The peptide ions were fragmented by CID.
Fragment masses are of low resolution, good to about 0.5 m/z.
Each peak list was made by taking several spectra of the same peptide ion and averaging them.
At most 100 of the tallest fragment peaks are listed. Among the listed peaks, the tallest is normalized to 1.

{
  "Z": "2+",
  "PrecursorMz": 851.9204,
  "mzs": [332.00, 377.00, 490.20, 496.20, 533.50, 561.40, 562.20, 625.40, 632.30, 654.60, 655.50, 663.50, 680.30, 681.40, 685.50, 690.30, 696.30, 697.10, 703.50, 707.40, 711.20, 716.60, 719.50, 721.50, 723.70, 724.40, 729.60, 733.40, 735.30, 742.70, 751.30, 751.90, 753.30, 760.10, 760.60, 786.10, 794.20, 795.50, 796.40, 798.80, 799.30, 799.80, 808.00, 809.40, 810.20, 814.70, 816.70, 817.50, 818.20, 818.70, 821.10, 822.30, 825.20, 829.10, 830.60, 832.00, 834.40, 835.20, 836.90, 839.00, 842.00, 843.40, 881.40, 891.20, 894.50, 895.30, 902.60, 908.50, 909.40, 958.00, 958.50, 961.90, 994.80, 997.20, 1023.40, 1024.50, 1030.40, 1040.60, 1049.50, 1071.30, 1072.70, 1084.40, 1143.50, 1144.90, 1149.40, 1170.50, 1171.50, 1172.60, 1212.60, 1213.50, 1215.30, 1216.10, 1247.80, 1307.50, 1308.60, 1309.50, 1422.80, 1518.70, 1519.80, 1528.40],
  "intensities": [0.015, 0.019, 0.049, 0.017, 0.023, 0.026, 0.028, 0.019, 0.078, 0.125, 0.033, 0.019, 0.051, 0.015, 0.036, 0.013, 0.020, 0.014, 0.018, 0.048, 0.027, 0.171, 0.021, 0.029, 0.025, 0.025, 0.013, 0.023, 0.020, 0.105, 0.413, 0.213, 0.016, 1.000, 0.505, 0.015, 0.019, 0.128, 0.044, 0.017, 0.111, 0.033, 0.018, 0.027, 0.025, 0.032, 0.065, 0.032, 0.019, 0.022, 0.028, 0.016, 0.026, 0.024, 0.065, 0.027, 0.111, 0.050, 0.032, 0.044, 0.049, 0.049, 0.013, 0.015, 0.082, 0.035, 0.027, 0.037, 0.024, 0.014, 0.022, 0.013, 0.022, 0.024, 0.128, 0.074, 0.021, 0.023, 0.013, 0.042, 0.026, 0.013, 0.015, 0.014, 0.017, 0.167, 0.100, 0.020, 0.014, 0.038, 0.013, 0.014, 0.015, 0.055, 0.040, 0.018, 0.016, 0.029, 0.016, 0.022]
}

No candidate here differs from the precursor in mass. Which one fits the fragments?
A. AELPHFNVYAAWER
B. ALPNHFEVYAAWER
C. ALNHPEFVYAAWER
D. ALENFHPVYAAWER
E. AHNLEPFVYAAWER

Option B.

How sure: 0.99
Assigned peaks: 490.20 y3, 632.30 y5, 654.60 y10++, 680.30 b6, 681.40 b6 13C, 751.30 y12-H2O++, 760.10 y12++, 795.50 y6, 796.40 y6 13C, 809.40 b7, 894.50 y7, 908.50 b8, 909.40 b8 13C, 1023.40 y8, 1024.50 y8 13C, 1170.50 y9, 1171.50 y9 13C, 1213.50 b11, 1307.50 y10, 1308.60 y10 13C, 1518.70 y12, 1519.80 y12 13C